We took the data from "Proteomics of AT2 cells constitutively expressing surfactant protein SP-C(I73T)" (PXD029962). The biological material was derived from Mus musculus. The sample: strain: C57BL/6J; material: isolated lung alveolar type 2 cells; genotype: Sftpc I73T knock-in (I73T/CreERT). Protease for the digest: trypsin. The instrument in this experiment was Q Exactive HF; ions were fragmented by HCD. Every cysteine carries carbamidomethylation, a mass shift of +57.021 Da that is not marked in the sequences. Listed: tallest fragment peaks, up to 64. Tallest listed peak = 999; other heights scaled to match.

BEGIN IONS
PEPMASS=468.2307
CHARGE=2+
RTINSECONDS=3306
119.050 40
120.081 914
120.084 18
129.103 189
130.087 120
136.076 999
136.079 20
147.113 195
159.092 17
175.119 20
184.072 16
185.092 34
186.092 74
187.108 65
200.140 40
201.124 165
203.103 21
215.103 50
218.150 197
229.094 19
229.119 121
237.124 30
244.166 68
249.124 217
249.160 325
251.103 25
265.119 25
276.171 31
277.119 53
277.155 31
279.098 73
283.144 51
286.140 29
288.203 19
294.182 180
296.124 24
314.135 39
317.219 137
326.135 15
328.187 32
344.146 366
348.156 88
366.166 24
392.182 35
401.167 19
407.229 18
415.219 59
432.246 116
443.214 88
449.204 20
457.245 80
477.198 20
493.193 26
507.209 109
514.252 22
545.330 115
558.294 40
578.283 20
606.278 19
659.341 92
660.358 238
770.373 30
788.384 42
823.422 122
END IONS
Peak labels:
147.11	y1 +K
294.18	y2 +F
457.25	y3 +Y
558.29	y4 +T
659.34	y5 +T
788.38	y6 +E
277.12	b2 +FE
129.10	y1-H2O
130.09	y1-NH3
276.17	y2-H2O
277.16	y2-NH3
770.37	y6-H2O
249.12	a2
185.09	TT-H2O internal
203.10	TT internal
237.12	TY-CO internal
265.12	TY internal
348.16	TTY-H2O internal
366.17	TTY internal
120.08	imm(F)
136.08	imm(Y)
Proposed peptides:
#1 FETTYFK - 99%
Formula: C46H62N8O13
Precursor mass error: +3.4 ppm
Matched intensity: 52%
Backbone bonds with an ion: 6 of 6
Stretches of unproven order: none